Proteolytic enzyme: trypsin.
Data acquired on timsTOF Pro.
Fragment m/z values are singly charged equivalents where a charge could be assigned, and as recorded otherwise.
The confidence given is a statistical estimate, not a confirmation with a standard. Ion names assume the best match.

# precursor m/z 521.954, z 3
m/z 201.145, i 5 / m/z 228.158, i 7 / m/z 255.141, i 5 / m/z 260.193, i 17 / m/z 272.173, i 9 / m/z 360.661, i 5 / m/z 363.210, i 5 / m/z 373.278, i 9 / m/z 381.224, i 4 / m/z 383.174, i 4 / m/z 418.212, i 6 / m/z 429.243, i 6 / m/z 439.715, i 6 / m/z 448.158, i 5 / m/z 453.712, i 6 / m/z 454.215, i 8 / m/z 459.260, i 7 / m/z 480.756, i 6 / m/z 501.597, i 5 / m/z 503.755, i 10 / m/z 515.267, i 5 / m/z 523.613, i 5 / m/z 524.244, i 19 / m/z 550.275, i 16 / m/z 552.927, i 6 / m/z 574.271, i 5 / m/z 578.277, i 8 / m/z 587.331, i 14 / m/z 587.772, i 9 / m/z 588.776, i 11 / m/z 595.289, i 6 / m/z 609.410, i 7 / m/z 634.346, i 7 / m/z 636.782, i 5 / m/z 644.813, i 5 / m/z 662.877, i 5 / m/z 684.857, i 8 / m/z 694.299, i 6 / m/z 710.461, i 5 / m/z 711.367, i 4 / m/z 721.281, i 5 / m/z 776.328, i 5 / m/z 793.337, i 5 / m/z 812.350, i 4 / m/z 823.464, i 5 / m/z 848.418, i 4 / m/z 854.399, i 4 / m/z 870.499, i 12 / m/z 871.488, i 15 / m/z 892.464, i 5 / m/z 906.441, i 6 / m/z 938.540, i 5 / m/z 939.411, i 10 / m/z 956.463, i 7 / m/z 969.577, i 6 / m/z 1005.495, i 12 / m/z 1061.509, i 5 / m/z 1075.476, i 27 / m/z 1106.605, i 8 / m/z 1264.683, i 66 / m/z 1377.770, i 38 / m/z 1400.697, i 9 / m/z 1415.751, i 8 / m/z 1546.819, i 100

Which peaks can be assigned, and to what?
260.193 y2, 272.173 a2, 373.278 y3, 595.289 b5, 609.410 y5, 710.461 y6, 854.399 b7, 870.499 y7, 1106.605 y9, 1264.683 y11, 1377.770 y12

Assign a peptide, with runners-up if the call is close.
{"WLGTHVC(cam)THVILK": "high, 99%"}

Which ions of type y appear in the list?
y2, y3, y5, y6, y7, y9, y11 and y12.

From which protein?
Lysosomal acid lipase/cholesteryl ester hydrolase (LIPA, P38571), residues 242 to 254.

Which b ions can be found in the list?
b5 and b7.

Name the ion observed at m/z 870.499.
What appears at m/z 870.499 is y7, namely the last 7 residues (CTHVILK), charge 1+.